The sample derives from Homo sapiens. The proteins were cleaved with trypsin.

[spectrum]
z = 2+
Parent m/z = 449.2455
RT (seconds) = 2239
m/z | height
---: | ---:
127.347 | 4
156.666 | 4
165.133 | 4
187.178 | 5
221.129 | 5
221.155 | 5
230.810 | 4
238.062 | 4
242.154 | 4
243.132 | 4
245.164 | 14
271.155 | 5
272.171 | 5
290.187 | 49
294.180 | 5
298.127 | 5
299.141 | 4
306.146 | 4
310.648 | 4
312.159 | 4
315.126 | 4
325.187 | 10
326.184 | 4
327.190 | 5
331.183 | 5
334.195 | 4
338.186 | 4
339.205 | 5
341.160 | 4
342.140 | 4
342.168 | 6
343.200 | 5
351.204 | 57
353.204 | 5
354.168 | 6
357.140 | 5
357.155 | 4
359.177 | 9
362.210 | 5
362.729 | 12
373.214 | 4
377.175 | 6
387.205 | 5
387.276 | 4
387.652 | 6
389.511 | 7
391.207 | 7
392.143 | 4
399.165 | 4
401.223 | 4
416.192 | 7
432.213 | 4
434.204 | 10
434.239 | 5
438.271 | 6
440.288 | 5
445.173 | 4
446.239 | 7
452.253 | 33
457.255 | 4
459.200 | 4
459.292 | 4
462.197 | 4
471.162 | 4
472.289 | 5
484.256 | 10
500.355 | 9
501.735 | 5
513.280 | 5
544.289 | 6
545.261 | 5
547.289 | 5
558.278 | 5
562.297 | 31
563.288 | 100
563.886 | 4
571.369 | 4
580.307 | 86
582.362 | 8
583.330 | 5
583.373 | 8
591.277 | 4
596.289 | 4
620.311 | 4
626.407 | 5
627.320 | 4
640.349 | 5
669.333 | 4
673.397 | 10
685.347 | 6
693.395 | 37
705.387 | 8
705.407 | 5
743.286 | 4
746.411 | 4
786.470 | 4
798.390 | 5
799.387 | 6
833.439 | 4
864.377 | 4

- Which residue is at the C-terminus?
  It is lysine (K).

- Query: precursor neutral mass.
  Neutral mass: 896.476 Da; formula: (m/z − 1.00728) × 2.

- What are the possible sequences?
  1. [Carbamidomethyl]-FIQTFGK	probable, 85%

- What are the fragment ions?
  a2+ 290.187
int. TFG 306.146
int. IQT-H2O 325.187
int. IQT 343.200
y3+ 351.204
int. QTFG 434.204
y4-H2O+ 434.239
b3+ 446.239
y4+ 452.253
b4+ 547.289
y5-H2O+ 562.297
y5-NH3+ 563.288
y5+ 580.307
y6+ 693.395